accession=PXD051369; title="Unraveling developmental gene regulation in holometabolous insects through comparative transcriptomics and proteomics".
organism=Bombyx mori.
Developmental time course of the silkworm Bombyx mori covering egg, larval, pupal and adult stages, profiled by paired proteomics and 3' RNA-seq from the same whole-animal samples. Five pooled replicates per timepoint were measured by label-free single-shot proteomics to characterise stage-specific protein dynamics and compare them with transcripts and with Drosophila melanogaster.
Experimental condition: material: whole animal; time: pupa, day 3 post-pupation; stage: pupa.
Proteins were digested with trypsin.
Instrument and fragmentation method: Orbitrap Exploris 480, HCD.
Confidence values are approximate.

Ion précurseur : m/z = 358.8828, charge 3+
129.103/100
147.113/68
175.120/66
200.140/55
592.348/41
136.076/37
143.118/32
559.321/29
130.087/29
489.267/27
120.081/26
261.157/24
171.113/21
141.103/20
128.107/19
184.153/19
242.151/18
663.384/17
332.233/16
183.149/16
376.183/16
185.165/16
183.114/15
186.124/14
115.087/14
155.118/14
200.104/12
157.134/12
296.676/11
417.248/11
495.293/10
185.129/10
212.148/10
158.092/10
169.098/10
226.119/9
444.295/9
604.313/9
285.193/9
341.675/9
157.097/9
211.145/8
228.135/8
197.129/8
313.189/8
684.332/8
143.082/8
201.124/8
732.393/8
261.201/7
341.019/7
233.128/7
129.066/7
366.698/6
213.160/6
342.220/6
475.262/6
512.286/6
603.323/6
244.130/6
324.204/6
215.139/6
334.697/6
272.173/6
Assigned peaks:
ion	m/z
y1	147.113
y2	332.233
y3	495.293
y4	592.348
y4^2	296.676
y5	663.384
y7^2	417.248
b2	171.113
b3	242.151
y1-H2O	129.103
y1-NH3	130.087
a2	143.118
int(AAG)	200.104
int(AAGL)	313.189
Y immonium	136.076
Candidate sequences: {"VAAGLAPYK(cam)K": "highly likely, 90%"}
PTMs: carbamidomethylation on K9
Chemical formula: C50H83N13O13
Theoretical neutral mass: 1073.6233 Da
Cleavages seen: 7 of 9
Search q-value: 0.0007
Observed mass: 1073.627 Da
Residues whose order the peaks leave open: V1-A2, G4-L5